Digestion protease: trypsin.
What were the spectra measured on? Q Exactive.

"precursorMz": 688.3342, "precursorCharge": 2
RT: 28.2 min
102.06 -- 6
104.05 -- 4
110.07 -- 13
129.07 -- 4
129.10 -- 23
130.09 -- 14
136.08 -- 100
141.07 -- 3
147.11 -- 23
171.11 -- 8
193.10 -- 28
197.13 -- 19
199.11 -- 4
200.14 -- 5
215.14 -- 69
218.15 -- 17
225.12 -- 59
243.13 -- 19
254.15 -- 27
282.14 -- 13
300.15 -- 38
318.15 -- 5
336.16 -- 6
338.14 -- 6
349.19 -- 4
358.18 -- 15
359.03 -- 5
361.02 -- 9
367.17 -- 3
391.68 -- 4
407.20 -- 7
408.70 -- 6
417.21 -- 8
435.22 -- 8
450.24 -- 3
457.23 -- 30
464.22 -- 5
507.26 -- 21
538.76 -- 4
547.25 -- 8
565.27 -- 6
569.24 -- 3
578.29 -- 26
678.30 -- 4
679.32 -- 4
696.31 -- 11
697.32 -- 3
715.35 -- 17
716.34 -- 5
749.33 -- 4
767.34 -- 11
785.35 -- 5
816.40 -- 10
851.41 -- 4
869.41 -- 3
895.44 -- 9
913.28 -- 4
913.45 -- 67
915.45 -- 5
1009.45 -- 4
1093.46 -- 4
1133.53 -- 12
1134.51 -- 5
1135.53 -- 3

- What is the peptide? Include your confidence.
  - ELGYPTHAGTMAK | secure, 99%

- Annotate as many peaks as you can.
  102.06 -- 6 a1
104.05 -- 4 imm. M
110.07 -- 13 imm. H
129.07 -- 4 AG internal
129.10 -- 23 y1-H2O
130.09 -- 14 y1-NH3
136.08 -- 100 imm. Y
141.07 -- 3 ?
147.11 -- 23 y1
171.11 -- 8 LG internal
193.10 -- 28 ?
197.13 -- 19 ?
199.11 -- 4 PT internal
200.14 -- 5 y2-H2O
215.14 -- 69 a2
218.15 -- 17 y2
225.12 -- 59 b2-H2O
243.13 -- 19 b2
254.15 -- 27 ?
282.14 -- 13 b3-H2O
300.15 -- 38 b3
318.15 -- 5 PTH-H2O internal
336.16 -- 6 PTH internal
338.14 -- 6 ?
349.19 -- 4 y3
358.18 -- 15 y7^2+
359.03 -- 5 ?
361.02 -- 9 ?
367.17 -- 3 THAG internal
391.68 -- 4 ?
407.20 -- 7 PTHA internal
408.70 -- 6 y8^2+
417.21 -- 8 ?
435.22 -- 8 ?
450.24 -- 3 y4
457.23 -- 30 y9^2+
464.22 -- 5 PTHAG internal
507.26 -- 21 y5
538.76 -- 4 y10^2+
547.25 -- 8 ?
565.27 -- 6 PTHAGT internal
569.24 -- 3 ?
578.29 -- 26 y6
678.30 -- 4 ?
679.32 -- 4 ?
696.31 -- 11 ?
697.32 -- 3 ?
715.35 -- 17 y7
716.34 -- 5 ?
749.33 -- 4 ?
767.34 -- 11 ?
785.35 -- 5 ?
816.40 -- 10 y8
851.41 -- 4 b8-H2O
869.41 -- 3 b8
895.44 -- 9 y9-H2O
913.28 -- 4 ?
913.45 -- 67 y9
915.45 -- 5 ?
1009.45 -- 4 ?
1093.46 -- 4 ?
1133.53 -- 12 y11
1134.51 -- 5 ?
1135.53 -- 3 ?

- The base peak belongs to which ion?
  Identity of m/z 136.08: imm. Y - the immonium ion of tyrosine.

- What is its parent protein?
  Putative nitrate ABC transporter, nitrate binding protein NrtA (NITMOv2_1271, A0A0K2GA00), residues 420 to 432.

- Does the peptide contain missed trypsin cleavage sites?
  None were missed.